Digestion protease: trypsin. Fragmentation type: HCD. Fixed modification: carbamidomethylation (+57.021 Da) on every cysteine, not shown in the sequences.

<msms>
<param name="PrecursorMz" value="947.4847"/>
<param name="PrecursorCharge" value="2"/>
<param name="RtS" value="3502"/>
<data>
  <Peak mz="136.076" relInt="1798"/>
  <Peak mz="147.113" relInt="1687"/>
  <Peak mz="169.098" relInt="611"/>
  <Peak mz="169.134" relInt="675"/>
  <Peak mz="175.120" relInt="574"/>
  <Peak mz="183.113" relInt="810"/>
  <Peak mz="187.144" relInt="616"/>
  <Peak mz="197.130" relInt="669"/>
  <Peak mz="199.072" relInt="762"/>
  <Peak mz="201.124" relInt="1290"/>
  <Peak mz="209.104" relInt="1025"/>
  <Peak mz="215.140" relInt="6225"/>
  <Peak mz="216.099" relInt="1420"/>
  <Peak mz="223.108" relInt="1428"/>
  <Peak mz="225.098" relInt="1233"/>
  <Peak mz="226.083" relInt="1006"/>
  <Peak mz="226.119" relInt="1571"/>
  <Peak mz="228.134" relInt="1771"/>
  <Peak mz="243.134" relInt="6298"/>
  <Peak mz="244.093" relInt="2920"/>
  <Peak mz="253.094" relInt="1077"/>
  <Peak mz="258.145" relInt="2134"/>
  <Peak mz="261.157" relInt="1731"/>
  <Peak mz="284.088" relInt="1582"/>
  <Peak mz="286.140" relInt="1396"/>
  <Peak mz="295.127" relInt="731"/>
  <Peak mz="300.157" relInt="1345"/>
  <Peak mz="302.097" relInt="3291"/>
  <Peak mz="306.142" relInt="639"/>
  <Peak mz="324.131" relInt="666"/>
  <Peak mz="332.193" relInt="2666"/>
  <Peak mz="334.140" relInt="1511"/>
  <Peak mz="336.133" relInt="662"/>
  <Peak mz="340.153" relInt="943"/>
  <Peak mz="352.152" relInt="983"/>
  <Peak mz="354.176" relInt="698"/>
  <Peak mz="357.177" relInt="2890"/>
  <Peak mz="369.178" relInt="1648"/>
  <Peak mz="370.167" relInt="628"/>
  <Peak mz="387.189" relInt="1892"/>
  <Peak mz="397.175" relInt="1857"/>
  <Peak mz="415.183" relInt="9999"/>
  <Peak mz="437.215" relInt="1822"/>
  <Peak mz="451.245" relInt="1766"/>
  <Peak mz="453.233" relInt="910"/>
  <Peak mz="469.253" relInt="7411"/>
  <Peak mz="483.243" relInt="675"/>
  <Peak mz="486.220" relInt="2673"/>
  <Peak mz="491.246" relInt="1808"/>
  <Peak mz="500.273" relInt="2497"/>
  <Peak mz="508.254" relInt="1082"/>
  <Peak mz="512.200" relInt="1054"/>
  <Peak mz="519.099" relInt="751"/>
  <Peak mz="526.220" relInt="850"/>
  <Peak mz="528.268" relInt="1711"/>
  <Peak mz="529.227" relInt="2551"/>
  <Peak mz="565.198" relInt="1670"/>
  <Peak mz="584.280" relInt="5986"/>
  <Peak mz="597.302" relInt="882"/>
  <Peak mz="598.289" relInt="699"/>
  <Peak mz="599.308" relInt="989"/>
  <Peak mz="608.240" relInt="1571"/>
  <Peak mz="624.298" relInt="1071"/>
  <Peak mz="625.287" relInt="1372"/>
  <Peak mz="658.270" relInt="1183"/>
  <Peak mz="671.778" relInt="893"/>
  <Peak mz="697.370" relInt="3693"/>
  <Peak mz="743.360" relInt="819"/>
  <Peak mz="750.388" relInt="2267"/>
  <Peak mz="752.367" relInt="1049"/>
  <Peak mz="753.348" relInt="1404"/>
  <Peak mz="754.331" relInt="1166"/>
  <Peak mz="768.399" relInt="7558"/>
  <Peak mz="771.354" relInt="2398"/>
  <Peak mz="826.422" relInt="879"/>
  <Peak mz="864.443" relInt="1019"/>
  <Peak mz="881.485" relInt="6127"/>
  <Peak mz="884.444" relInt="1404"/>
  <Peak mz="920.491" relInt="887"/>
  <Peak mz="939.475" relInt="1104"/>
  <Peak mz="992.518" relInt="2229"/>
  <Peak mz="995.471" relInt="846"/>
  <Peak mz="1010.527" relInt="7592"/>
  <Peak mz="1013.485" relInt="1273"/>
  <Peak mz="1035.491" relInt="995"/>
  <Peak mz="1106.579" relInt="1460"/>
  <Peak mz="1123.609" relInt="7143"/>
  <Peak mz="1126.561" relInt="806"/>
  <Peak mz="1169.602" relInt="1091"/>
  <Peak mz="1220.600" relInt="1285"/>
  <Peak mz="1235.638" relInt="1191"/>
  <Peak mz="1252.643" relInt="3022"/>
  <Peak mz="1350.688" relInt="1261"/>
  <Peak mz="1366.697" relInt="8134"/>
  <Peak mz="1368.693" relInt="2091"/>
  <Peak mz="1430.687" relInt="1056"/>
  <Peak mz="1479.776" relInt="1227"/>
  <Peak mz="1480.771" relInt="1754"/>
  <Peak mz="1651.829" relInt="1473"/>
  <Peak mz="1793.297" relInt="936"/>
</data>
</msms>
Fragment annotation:
- y1, 147.113
- y2, 261.157
- y3, 332.193
- y4, 469.253
- y5, 584.280
- y6, 697.370
- y7, 768.399
- y8, 881.485
- y9, 1010.527
- y10, 1123.609
- y11, 1252.643
- y12, 1366.697
- y13, 1479.776
- y15, 1651.829
- y15(2+), 826.422
- b2, 243.134
- b3, 300.157
- b4, 415.183
- b5, 528.268
- b7, 771.354
- b8, 884.444
- b9, 1013.485
- b10, 1126.561
- y4-H2O, 451.245
- y7-H2O, 750.388
- y9-H2O, 992.518
- y10-NH3, 1106.579
- y11-NH3, 1235.638
- b4-H2O, 397.175
- b6-H2O, 624.298
- b6-NH3, 625.287
- b7-H2O, 753.348
- b7-NH3, 754.331
- b9-H2O, 995.471
- a2, 215.140
- a4, 387.189
- a5, 500.273
- a7, 743.360
- int. HA, 209.104
- int. NE-CO, 216.099
- int. DH-CO, 225.098
- int. NE-H2O, 226.083
- int. IN, 228.134
- int. NE, 244.093
- int. DH, 253.094
- int. EGD-H2O, 284.088
- int. GDI, 286.140
- int. EGD, 302.097
- int. DHA, 324.131
- int. INE, 357.177
- int. ALDH, 437.215
- int. NELE, 486.220
- y13+i, 1480.771
Potential peptides:
1. LEGDINELEIALDHANK: very high
Modified residues: none
Chemical formula: C81H132N22O30
Share of listed intensity explained: 74%
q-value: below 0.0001
Residues the ladder does not order: L1-E2